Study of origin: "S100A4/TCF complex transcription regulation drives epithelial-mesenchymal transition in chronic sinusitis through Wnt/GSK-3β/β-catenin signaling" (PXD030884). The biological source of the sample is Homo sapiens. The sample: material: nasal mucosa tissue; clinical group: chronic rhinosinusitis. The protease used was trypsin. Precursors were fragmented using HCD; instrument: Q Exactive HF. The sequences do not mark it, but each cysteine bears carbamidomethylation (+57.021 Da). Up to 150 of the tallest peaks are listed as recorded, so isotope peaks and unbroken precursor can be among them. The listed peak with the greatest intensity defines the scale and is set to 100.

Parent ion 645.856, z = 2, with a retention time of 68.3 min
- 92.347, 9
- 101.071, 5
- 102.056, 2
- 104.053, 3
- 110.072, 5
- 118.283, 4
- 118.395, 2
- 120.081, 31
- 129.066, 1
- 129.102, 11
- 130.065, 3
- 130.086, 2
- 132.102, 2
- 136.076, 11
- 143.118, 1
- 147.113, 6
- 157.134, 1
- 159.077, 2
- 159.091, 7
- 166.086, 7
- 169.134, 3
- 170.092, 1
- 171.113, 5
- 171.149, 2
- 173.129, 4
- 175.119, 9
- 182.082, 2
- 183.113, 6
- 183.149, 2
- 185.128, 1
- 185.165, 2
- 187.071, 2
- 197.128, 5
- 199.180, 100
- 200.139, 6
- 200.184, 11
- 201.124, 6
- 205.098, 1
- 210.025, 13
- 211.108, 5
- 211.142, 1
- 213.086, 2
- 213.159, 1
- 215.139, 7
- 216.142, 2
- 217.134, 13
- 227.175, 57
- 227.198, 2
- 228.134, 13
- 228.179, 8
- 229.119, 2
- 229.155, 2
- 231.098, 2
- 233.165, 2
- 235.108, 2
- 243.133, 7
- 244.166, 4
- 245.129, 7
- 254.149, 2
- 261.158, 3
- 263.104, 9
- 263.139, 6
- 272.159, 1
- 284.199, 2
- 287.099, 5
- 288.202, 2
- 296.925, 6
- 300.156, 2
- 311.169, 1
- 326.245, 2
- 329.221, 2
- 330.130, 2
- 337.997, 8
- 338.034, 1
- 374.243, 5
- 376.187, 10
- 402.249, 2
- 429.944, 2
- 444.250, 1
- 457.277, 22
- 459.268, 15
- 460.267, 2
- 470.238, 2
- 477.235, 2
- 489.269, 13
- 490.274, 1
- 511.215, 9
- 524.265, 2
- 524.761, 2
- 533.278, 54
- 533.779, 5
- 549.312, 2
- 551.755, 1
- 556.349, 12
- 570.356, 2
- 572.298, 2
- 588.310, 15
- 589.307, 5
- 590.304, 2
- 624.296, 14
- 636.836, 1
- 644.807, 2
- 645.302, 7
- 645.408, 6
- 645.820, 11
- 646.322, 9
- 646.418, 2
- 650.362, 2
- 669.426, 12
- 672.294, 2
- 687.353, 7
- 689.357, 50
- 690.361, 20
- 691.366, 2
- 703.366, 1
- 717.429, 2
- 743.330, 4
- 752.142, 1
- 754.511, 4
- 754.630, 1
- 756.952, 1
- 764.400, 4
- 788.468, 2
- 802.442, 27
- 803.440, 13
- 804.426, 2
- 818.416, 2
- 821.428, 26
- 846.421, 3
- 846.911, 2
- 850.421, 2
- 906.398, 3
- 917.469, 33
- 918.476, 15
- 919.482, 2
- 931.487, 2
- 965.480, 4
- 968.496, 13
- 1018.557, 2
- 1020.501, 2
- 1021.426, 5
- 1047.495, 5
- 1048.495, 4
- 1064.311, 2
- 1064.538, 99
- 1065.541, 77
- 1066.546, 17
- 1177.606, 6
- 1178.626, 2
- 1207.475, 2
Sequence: IIFDITEGNLR
Estimated confidence: 99%
PTMs: none
Chemical formula: C58H95N15O18
Calculated monoisotopic mass: 1289.6980 Da
Intensity explained: 58%
Backbone bonds with an ion: 9 of 10
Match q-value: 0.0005
Protein's organism: Homo sapiens
Peptide ends: one end was not made by the enzyme
Residues the ladder does not order: none
Fragment assignments: 199.180 is a2 | 1064.538 is y9 | 1065.541 is y9 iso1 | 227.175 is b2 | 689.357 is y6 | 917.469 is y8 | 120.081 is imm F | 802.442 is y7 | 690.361 is y6 iso1 | 1066.546 is y9 iso2 | 459.268 is y4 | 918.476 is y8 iso1 | 588.310 is y5 | 489.269 is b4 | 228.134 is internal NL | 803.440 is y7 iso1 | 200.184 is a2 iso1 | 376.187 is internal IFD | 263.104 is internal FD | 175.119 is y1 | 228.179 is b2 iso1 | 215.139 is internal IT | 201.124 is internal DI-CO | 200.139 is internal NL-CO | 197.128 is internal IT-H2O | 374.243 is b3 | 261.158 is internal IF | 524.265 is y9-NH3^2 | 233.165 is internal IF-CO | 102.056 is imm E | 231.098 is internal TE | 229.119 is internal DI | 235.108 is internal FD-CO | 524.761 is y9-NH3^2 iso1 | 919.482 is y8 iso2 | 460.267 is y4 iso1 | 402.249 is y3 | 691.366 is y6 iso2 | 187.071 is internal EG | 159.077 is internal EG-CO | 213.086 is internal TE-H2O | 288.202 is y2 | 477.235 is internal FDIT | 216.142 is internal IT iso1 | 490.274 is b4 iso1